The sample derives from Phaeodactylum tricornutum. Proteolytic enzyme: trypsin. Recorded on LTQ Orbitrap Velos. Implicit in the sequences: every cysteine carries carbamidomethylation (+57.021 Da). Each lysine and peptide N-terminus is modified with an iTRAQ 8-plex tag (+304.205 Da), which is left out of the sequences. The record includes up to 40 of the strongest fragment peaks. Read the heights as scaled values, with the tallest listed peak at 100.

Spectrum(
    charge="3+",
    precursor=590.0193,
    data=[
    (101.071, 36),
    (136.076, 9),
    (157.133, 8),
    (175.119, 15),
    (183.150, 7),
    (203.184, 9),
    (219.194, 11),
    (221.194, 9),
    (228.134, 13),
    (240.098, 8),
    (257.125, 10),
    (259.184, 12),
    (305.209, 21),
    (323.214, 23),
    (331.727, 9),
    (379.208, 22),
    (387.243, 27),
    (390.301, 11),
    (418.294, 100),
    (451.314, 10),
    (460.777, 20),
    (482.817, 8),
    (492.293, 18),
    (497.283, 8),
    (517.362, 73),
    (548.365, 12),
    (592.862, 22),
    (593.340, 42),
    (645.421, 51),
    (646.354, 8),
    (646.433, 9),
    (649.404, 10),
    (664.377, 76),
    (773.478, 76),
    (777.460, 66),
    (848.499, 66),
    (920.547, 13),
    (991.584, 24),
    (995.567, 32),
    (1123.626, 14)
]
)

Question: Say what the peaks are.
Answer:
y1 +R	175.12
y3 +GF	379.21
y4 +L	492.29
y5 +T	593.34
y6 +A	664.38
y7 +L	777.46
y8 +A	848.50
y9 +F	995.57
y10 +Q	1123.63
b1 +I	418.29
b2 +V	517.36
b3 +Q	645.42
b4 +Q	773.48
b5 +F	920.55
b6 +A	991.58
a1	390.30
int. VQ	228.13
int. QQ	257.13
imm. Q	101.07

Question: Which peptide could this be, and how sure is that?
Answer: IVQQFALATLGFR (0.99)

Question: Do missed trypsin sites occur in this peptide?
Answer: Missed cleavages: none.

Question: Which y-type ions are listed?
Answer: y1, y3, y4, y5, y6, y7, y8, y9 and y10.

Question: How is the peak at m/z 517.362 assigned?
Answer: For m/z 517.362, the assignment is b2: the first 2 residues (IV), charge 1+.

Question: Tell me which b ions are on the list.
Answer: b1, b2, b3, b4, b5 and b6.